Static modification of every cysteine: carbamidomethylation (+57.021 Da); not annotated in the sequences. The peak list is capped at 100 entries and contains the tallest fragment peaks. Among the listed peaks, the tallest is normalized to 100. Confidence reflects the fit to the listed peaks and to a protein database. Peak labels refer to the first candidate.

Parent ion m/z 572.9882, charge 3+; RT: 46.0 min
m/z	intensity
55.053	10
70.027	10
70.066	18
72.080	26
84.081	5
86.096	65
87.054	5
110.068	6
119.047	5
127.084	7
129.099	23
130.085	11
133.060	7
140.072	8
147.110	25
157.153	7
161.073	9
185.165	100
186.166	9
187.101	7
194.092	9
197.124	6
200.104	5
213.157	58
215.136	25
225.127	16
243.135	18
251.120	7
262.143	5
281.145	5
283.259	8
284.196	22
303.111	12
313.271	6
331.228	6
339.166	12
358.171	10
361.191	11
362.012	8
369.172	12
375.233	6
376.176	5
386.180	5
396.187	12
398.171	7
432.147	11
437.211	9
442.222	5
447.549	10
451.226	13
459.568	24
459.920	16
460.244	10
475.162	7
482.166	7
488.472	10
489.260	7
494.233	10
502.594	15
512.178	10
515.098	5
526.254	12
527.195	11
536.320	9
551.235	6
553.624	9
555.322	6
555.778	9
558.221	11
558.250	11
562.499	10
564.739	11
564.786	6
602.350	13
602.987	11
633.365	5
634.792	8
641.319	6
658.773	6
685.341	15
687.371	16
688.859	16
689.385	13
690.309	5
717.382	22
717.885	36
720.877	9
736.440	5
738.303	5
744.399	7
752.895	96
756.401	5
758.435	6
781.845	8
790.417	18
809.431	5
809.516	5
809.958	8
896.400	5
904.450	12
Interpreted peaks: 147.110 y1 +K; 262.143 y4 2+ +VNY; 688.859 y12 2+; 717.382 y13 2+ +G; 752.895 y14 2+ +A; 809.431 y15 2+ +I; 213.157 b2 +VI; 284.196 b3 +A; 129.099 y1-H2O; 130.085 y1-NH3; 361.191 b8-NH3 2+; 185.165 a2; 70.066 Imm-P; 72.080 Imm-V; 84.081 Imm-K-NH3; 86.096 Imm-L/I; 87.054 Imm-N; 186.166 a2 M+1; 717.885 y13 2+ M+1
Peptide candidates: {"VIAGPGDKPM[+15.9949]IVVNYK": 0.85}
Matched intensity: 43% | Bonds covered: 6 of 15 | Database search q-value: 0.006

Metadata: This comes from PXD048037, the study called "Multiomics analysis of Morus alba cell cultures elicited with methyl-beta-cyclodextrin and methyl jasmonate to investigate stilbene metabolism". Sample organism: Morus alba. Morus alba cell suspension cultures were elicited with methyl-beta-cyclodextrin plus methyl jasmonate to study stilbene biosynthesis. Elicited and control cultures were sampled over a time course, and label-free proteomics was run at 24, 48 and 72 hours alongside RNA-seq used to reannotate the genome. Sample conditions: material: suspension culture cells; extract: total protein, phenol extraction, tryptic digest; time: 24 h. Digest: trypsin. The fragmentation method was CID, and the measurements were made on 6550 iFunnel Q-TOF LC/MS.